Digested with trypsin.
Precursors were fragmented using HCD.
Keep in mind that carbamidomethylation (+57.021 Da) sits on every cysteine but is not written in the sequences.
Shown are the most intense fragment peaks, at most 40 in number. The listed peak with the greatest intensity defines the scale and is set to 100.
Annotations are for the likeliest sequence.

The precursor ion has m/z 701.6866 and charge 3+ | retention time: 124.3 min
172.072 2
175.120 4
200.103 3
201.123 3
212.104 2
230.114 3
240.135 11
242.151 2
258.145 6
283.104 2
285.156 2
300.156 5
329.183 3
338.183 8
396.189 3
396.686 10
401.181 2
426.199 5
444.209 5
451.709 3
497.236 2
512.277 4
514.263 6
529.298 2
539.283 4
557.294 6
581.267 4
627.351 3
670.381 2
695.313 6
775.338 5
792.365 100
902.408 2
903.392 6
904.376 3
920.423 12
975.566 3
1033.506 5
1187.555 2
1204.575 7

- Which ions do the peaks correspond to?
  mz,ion
175.12,y1 +R
338.18,y2 +Y
581.27,y4 +NE
695.31,y5 +N
792.37,y6 +P
396.69,y6^2+
920.42,y7 +Q
1033.51,y8 +L
1204.58,y10 +GN
258.15,b3 +GSL
329.18,b4 +A
444.21,b5 +D
557.29,b6 +I
670.38,b7 +L
775.34,y6-NH3
902.41,y7-H2O
903.39,y7-NH3
451.71,y7-H2O^2+
1187.56,y10-NH3
240.14,b3-H2O
426.20,b5-H2O
539.28,b6-H2O
529.30,a6
172.07,GN internal
201.12,SL internal
212.10,PN internal
230.11,TQ internal
242.15,LQ internal
285.16,GNL internal
300.16,LAD internal
401.18,TQGN internal

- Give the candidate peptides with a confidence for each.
  GSLADILTQGNLQPNNEYR - 99%